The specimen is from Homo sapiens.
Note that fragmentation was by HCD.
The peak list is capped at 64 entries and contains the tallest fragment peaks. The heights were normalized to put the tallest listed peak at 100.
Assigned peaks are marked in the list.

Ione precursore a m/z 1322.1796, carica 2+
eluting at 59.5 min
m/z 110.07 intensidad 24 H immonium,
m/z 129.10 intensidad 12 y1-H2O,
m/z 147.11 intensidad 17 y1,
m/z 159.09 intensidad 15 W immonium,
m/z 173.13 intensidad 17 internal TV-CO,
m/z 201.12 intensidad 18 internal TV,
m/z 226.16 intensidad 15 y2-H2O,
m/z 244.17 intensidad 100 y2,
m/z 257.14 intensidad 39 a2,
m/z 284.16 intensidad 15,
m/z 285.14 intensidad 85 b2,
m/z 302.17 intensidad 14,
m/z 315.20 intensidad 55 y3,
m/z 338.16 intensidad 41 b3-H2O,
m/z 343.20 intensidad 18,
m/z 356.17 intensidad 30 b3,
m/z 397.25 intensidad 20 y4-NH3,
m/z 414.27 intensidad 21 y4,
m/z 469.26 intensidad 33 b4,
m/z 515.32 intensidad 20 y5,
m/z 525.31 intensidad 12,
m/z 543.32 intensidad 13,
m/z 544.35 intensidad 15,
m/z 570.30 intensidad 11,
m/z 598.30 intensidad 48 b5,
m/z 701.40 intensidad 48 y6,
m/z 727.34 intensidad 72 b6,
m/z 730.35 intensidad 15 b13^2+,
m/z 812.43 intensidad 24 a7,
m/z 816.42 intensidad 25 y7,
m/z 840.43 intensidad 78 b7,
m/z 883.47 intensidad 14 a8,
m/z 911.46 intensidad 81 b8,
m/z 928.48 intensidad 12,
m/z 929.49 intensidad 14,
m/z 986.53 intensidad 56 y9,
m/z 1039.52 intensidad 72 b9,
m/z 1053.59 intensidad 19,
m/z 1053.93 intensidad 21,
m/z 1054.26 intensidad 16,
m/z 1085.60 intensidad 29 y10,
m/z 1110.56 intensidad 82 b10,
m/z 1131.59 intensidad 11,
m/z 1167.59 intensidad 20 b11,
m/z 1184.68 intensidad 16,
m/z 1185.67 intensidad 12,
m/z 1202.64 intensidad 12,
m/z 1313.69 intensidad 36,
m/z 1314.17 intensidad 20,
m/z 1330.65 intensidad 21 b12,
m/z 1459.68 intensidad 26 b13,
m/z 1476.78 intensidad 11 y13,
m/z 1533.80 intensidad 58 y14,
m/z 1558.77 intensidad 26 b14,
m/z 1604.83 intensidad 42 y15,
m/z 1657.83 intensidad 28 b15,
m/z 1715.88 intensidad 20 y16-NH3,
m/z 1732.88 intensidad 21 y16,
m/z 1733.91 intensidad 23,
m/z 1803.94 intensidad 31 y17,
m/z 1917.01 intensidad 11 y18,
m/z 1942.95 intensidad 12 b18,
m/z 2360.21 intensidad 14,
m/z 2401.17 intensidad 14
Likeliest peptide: HFALEELAQAGYEVVGLDWTVAPK (confidence 99%)
PTMs: none; Calculated monoisotopic mass: 2642.3381 Da; Mass error: +2.5 ppm; Bonds covered: 21 of 23; Source protein: Uroporphyrinogen decarboxylase (UROD, P06132); Residues: 266-289; Protein's organism: Homo sapiens; Stretches of unproven order: H1-F2, G16-L17